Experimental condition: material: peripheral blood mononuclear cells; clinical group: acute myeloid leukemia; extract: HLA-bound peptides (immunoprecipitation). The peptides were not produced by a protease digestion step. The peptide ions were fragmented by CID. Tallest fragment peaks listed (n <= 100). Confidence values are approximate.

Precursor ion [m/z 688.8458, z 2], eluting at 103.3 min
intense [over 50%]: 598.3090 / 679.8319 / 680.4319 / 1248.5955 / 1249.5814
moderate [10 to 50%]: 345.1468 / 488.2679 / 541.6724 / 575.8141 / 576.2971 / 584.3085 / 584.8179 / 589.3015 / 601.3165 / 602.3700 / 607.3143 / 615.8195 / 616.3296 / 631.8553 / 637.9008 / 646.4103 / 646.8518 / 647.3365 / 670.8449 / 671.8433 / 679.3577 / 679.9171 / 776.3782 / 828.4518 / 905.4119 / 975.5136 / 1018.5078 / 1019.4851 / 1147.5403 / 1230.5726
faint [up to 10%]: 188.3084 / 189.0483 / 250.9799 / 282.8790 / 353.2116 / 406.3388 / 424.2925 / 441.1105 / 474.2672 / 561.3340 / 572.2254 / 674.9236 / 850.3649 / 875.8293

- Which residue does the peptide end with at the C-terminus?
  Tyrosine, written Y.

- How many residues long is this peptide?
  11 residues.

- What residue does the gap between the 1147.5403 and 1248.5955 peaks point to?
  That is a gap of 101.0552, so it matches threonine (T) (residue mass 101.0477).

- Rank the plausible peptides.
  KTELERAFGYY 99%

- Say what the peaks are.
  y2 (345.1468); y6 (776.3782); y7 (905.4119); y8 (1018.5078); y9 (1147.5403); y10 (1248.5955); b5 (601.3165); b7 (828.4518); b8 (975.5136); b8(2+) (488.2679); b10(2+) (598.3090); y10-H2O (1230.5726); b10-H2O(2+) (589.3015); prec-H2O(2+) (679.8319)

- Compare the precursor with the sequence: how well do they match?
  Against the calculated m/z of 688.8459, the error is -0.1 ppm.

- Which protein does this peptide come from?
  Serine/arginine-rich splicing factor 3 (SRSF3, P84103), residues 23 to 33.

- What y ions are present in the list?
  y2, y6, y7, y8, y9 and y10.

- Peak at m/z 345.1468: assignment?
  m/z: 345.1468 | Ion: y2 | Description: the last 2 residues (YY), charge 1+